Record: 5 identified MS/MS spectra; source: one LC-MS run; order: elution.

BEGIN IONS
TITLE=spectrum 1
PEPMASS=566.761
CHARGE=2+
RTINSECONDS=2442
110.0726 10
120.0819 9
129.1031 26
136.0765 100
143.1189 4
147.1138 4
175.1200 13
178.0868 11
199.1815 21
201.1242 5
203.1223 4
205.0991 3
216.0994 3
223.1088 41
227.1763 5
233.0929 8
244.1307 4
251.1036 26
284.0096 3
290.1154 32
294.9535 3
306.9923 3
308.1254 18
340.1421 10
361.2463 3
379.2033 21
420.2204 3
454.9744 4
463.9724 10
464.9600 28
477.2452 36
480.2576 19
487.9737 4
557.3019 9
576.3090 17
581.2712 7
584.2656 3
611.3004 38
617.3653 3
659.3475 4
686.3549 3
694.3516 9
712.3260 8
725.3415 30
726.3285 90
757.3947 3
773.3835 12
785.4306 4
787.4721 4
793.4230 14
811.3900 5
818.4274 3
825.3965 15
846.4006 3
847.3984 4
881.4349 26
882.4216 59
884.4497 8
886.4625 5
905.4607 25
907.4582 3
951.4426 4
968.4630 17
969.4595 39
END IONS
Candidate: YSGVN(+0.98)MTGFR
Confidence: 0.99
Mods: deamidation on N5; Share of listed intensity explained: 54%; Order not fixed by the main ion series: T7-F9
Peaks accounted for: Y immonium (136.08); y6 (726.33); y8 (882.42); a2 (223.11); y9 (969.46); y5 (611.30); b3-18 (290.12); b2 (251.10); y4 (480.26); b3 (308.13); y7 (825.40); y1 (175.12); F immonium (120.08); b2-18 (233.09); SGV internal (244.13); y9-18 (951.44); GF internal (205.10)

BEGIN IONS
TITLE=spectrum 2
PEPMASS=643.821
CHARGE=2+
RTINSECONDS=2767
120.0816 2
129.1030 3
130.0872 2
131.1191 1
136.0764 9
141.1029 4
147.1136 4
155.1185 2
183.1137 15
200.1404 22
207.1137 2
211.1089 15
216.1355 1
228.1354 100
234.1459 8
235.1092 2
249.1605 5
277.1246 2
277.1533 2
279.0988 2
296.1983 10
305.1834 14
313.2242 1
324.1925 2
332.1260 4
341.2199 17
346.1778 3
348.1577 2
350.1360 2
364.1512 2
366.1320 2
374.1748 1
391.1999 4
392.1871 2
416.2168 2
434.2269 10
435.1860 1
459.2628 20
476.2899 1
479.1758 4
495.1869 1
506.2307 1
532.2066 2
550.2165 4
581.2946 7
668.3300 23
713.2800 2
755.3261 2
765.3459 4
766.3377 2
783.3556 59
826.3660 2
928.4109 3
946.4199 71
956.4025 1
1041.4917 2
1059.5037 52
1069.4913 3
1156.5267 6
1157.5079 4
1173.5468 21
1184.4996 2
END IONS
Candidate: INLYDSFEASK
Confidence: 0.99
Mods: none; Share of listed intensity explained: 85%; Order not fixed by the main ion series: none
Peaks accounted for: b2 (228.14); y8 (946.42); y7 (783.36); y9 (1059.50); y6 (668.33); a2 (200.14); y10 (1173.55); b3 (341.22); b2-17 (211.11); y3 (305.18); y4 (434.23); Y immonium (136.08); y2 (234.15); y5 (581.29); y10-17 (1156.53); LY-28 internal (249.16); y1 (147.11); NLY internal (391.20); DSFE internal (479.18); DSF-18 internal (332.13); y7-18 (765.35); y8-18 (928.41); y1-18 (129.10); y4-18 (416.22); LY internal (277.15); b3-17 (324.19); F immonium (120.08); FEA internal (348.16); SF internal (235.11); SFE internal (364.15); SF-28 internal (207.11); y9-18 (1041.49); DSF internal (350.14); YD internal (279.10); y1-17 (130.09); YDS internal (366.13); a3 (313.22); y2-18 (216.14); SFEA internal (435.19); NLYD internal (506.23)

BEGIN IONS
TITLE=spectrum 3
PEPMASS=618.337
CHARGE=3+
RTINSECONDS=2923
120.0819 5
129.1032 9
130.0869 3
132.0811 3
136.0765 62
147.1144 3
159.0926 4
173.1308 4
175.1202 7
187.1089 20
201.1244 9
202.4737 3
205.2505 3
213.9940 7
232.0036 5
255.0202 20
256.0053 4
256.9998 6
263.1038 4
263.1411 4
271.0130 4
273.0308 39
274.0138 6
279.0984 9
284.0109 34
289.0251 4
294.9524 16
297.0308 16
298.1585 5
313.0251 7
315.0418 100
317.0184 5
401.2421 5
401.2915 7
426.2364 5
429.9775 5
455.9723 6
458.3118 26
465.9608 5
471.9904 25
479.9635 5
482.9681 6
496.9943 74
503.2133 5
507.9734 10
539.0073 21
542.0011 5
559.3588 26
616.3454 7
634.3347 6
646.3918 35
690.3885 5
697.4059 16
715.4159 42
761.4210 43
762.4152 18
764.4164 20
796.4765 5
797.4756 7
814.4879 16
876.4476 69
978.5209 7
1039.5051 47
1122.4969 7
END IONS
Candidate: WKTVTVVYDDSTGLIR
Confidence: 0.99
Mods: none; Share of listed intensity explained: 44%; Order not fixed by the main ion series: W1-T5
Peaks accounted for: y8 (876.45); Y immonium (136.08); y9 (1039.51); y7 (761.42); b6 (715.42); y6 (646.39); y5 (559.36); y4 (458.31); b6-18 (697.41); b7 (814.49); YD internal (279.10); TV internal (201.12); y3 (401.29); b5 (616.35); y1 (175.12); b2-17 (298.16); b7-18 (796.48); TVTV internal (401.24); TV-28 internal (173.13); VY internal (263.14); W immonium (159.09)

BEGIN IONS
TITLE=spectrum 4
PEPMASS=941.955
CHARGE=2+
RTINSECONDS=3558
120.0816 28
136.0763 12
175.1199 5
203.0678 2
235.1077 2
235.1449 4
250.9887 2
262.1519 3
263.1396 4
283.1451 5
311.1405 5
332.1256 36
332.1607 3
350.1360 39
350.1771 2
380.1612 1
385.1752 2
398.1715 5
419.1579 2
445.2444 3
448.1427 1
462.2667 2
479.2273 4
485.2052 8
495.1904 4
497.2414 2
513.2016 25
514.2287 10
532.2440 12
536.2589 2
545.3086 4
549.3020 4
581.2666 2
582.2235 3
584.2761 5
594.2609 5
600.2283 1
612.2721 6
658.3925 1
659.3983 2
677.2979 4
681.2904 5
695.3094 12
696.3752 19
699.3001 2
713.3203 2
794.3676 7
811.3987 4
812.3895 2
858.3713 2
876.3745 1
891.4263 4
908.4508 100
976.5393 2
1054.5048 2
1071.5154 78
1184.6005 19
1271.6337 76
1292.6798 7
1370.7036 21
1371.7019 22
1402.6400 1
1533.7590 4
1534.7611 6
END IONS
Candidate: DSFYVSLYPDFSSLSR
Confidence: 0.99
Mods: none; Share of listed intensity explained: 88%; Order not fixed by the main ion series: D1-S2, S13-L14
Peaks accounted for: y8 (908.45); y9 (1071.52); y11 (1271.63); b3 (350.14); b3-18 (332.13); F immonium (120.08); b4 (513.20); y12 M+1 (1371.70); y12 (1370.70); y6 (696.38); y10 (1184.60); Y immonium (136.08); a4 (485.21); b7-18 (794.37); b5 (612.27); y13 M+1 (1534.76); y1 (175.12); b5-18 (594.26); b6-18 (681.29); FY internal (311.14); FY-28 internal (283.15); SFY internal (398.17); a5 (584.28); b4-18 (495.19); y5 (549.30); y13 (1533.76); YV internal (263.14); y7 (811.40); y8-17 (891.43); YV-28 internal (235.14); y4-17 (445.24); y2 (262.15); SFYV internal (497.24); b7 (812.39); y4 (462.27); b9-18 (1054.50); b6 (699.30); b2 (203.07); SF internal (235.11); y9^2+ (536.26); SFY-18 internal (380.16)

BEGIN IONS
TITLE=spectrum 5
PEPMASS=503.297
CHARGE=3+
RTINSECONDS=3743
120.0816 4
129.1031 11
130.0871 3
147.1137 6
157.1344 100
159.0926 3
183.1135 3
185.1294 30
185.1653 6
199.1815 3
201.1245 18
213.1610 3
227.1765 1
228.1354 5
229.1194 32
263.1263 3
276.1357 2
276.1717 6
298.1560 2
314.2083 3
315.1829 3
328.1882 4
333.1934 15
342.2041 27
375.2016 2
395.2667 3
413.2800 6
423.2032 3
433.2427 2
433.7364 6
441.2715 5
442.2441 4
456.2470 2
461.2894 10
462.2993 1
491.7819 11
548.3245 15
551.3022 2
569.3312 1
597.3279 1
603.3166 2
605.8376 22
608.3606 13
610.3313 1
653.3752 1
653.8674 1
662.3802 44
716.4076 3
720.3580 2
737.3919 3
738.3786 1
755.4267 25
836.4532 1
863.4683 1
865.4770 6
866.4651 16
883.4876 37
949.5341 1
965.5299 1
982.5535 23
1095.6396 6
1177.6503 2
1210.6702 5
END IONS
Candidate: AILDLVQFFKWK
Confidence: 0.99
Mods: none; Share of listed intensity explained: 92%; Order not fixed by the main ion series: A1-I2
Peaks accounted for: a2 (157.13); y10^2+ (662.38); y6 (883.49); LD internal (229.12); b2 (185.13); ILD internal (342.20); y5 (755.43); y7 (982.55); y9^2+ (605.84); LD-28 internal (201.12); y6-17 (866.47); y2 (333.19); y8^2+ (548.32); y4 (608.36); y7^2+ (491.78); y1-18 (129.10); y3 (461.29); LV-28 internal (185.17); y6-17^2+ (433.74); y1 (147.11); FK internal (276.17); y8 (1095.64); y9 (1210.67); VQ internal (228.14); LDLV internal (441.27); y6^2+ (442.24); DLV internal (328.19); F immonium (120.08); W immonium (159.09); IL-28 internal (199.18); LV internal (213.16); y2-18 (315.18); y1-17 (130.09); QFF internal (423.20); QFFK internal (551.30); VQF internal (375.20); DLVQ internal (456.25); QF internal (276.14); y10-18^2+ (653.38); IL internal (227.18); y7-17 (965.53); y9-17^2+ (597.33); y10-17^2+ (653.87)

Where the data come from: The sample was sourced from Homo sapiens. Enzyme: trypsin. Precursors were fragmented using HCD.